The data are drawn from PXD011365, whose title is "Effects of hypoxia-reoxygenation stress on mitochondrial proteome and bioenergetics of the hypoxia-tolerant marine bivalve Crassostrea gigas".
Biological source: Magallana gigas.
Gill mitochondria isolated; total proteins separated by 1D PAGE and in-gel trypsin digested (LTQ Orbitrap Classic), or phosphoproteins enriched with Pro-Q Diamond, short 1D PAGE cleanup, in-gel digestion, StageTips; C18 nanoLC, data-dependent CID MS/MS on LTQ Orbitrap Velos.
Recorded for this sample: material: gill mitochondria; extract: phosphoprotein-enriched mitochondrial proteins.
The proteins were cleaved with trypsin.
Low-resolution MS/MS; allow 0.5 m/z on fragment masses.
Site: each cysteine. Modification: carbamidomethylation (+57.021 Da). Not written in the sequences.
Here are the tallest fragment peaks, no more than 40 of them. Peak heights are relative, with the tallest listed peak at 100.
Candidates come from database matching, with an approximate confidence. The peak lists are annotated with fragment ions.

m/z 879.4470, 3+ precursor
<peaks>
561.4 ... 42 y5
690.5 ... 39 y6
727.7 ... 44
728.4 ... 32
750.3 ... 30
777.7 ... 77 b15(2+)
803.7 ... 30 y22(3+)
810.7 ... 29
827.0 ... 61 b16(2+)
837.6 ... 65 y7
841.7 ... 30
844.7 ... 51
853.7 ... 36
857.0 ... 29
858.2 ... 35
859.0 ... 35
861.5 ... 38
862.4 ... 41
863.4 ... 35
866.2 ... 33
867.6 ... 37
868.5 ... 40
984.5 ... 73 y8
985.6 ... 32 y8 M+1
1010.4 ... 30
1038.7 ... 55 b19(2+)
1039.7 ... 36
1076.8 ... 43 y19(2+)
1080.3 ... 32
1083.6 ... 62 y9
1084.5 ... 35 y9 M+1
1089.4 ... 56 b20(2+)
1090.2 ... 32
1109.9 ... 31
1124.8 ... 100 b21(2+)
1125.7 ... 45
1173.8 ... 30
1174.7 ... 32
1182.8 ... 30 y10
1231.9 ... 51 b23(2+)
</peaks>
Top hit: VEANADDQIAKDLAVVM(ox)FETATLR - fairly high, 90%
Chemical formula: C113H186N30O40S
Precursor error: +1.1 ppm
Explained intensity: 50%
Bonds covered: 11 of 23
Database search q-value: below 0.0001
Observed mass: 2635.319 Da
Order not shown by the fragments: V1-E2, A3-A5, D6-A14, T22-L23